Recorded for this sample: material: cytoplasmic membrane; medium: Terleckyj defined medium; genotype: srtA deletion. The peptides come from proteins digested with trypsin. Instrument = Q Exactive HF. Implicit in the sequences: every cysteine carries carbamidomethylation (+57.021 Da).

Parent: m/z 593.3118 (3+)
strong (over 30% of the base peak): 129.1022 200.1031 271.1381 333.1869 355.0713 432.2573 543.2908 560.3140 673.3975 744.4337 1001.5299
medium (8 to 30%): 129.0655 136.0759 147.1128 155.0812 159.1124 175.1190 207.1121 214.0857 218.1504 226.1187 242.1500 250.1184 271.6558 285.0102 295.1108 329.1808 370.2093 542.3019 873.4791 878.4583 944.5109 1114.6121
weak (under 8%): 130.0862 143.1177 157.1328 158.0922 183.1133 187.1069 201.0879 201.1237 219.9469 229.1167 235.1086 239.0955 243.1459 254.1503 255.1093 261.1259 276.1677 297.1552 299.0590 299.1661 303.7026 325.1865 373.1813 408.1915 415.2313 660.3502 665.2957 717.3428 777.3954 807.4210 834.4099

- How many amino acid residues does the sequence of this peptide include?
  It contains 18 residues.

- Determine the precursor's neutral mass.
  Multiplying (m/z − 1.00728) by 3 gives a neutral mass of 1776.914 Da.

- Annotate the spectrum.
  * 175.1190 = y1+
* 276.1677 = y2+
* 333.1869 = y3+
* 432.2573 = y4+
* 560.3140 = y5+
* 673.3975 = y6+
* 744.4337 = y7+
* 873.4791 = y8+
* 944.5109 = y9+
* 1001.5299 = y10+
* 1114.6121 = y11+
* 129.0655 = b2+
* 200.1031 = b3+
* 271.1381 = b4+
* 370.2093 = b5+
* 777.3954 = b8+
* 834.4099 = b9+
* 158.0922 = y1-NH3+
* 415.2313 = y4-NH3+
* 542.3019 = y5-H2O+
* 543.2908 = y5-NH3+
* 271.6558 = y5-H2O++
* 243.1459 = a4+
* 201.0879 = int AE
* 242.1500 = int IQ
* 261.1259 = int M[Oxidation]L
* 295.1108 = int FM[Oxidation]
* 408.1915 = int FM[Oxidation]L

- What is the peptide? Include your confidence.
  1. GAAAVFM[Oxidation]LGAEAIQVGTR (very high)